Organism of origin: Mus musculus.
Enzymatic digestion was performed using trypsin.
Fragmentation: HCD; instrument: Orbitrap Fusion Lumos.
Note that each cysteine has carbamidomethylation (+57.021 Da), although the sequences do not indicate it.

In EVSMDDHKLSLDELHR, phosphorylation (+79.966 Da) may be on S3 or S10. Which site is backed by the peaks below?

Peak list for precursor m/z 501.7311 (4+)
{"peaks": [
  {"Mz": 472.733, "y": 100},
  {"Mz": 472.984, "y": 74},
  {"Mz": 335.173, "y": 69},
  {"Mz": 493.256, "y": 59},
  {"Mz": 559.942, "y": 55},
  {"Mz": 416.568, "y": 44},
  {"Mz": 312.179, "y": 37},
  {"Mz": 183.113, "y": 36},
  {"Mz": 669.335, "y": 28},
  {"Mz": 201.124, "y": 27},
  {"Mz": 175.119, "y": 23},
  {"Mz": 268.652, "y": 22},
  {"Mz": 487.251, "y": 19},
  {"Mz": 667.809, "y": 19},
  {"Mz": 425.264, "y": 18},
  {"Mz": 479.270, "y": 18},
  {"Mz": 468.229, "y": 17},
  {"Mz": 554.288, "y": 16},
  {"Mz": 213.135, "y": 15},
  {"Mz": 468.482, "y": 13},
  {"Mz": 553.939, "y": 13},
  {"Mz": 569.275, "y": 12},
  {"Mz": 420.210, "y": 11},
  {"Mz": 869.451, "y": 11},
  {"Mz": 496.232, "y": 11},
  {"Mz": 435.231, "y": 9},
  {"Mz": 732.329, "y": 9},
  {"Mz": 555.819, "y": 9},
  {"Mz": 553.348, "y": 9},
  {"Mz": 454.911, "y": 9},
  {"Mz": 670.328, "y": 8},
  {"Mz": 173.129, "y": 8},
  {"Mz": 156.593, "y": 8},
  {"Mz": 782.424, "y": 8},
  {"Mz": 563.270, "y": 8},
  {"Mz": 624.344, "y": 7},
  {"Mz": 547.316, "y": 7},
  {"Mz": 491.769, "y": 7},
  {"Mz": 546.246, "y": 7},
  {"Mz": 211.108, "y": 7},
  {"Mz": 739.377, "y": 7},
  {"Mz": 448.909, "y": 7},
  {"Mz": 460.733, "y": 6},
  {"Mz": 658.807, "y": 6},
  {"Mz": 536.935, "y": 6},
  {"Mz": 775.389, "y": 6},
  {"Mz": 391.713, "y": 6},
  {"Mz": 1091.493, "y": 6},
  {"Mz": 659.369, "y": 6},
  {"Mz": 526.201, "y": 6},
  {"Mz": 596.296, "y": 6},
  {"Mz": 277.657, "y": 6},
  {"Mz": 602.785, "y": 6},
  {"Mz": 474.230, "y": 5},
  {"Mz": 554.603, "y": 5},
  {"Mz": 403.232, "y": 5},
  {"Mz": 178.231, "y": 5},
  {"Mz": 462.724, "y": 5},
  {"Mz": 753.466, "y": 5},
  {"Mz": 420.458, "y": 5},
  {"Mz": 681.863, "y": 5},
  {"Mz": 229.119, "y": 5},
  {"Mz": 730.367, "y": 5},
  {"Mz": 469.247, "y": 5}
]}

Judged by y10^3+ at 416.568, y12^3+ at 493.256 and y7 at 869.451, the fit is to S3 and not to S10. Site: S3. Peptide: EVS[Phospho]MDDHKLSLDELHR.

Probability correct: 0.99
Explained peaks:
175.119  y1
312.179  y2
156.593  y2^2+
425.264  y3
213.135  y3^2+
277.657  y4^2+
669.335  y5
335.173  y5^2+
782.424  y6
391.713  y6^2+
869.451  y7
435.231  y7^2+
491.769  y8^2+
555.819  y9^2+
624.344  y10^2+
416.568  y10^3+
681.863  y11^2+
454.911  y11^3+
739.377  y12^2+
493.256  y12^3+
536.935  y13^3+
229.119  b2
268.652  y4-H2O^2+
730.367  y12-H2O^2+
211.108  b2-H2O
201.124  a2